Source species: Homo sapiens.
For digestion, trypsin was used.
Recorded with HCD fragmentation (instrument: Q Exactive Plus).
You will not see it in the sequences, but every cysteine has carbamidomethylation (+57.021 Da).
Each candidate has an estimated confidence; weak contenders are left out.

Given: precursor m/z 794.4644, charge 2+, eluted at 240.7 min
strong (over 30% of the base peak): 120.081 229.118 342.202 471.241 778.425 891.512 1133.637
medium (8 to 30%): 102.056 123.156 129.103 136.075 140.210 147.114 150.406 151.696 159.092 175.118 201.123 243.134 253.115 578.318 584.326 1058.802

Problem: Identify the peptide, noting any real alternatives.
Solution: IDLLELLSISGSSLK
Reliability: high

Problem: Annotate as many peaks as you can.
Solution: {"102.056": "imm E", "129.103": "y1-H2O", "147.114": "y1", "201.123": "a2", "229.118": "b2", "243.134": "internal-LE", "342.202": "b3", "471.241": "internal-DLLE", "578.318": "y6", "584.326": "b5", "778.425": "y8", "891.512": "y9", "1133.637": "y11"}

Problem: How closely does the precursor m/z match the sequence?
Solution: The m/z should be 794.4638 in theory, so the error is +0.7 ppm.

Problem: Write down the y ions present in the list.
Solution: y1, y6, y8, y9 and y11.

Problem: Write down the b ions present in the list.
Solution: b2, b3 and b5.